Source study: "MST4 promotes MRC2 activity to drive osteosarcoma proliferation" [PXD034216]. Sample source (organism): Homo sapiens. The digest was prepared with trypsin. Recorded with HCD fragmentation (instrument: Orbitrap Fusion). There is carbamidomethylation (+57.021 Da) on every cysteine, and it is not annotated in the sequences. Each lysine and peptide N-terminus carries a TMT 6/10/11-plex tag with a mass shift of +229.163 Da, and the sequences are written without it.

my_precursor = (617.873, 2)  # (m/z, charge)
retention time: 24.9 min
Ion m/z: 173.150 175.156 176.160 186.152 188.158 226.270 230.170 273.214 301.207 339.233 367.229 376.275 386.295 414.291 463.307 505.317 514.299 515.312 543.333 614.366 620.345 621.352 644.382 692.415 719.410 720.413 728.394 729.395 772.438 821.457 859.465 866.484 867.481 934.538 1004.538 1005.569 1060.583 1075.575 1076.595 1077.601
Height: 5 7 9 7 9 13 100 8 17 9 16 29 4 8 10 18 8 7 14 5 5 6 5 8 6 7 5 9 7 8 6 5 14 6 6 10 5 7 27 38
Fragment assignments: 230.170 -> cleaved tag, 376.275 -> y1, 301.207 -> b1, 543.333 -> b3, 463.307 -> y2, 414.291 -> b2, 692.415 -> y4, 273.214 -> a1, 821.457 -> y5, 772.438 -> b5, 934.538 -> y6, 859.465 -> b6, 644.382 -> b4, 386.295 -> a2
Assignment: ALETQSK
P(correct): 0.99
Lower-ranked matches: none close
Modifications: only the fixed ones; Formula: C48[13C]8H97N11[15N]2O17; Bond coverage: 6 of 6; Protein: Ephrin type-A receptor 3 (EPHA3, P29320); Location: 971-977; Measured neutral mass: 1233.731 Da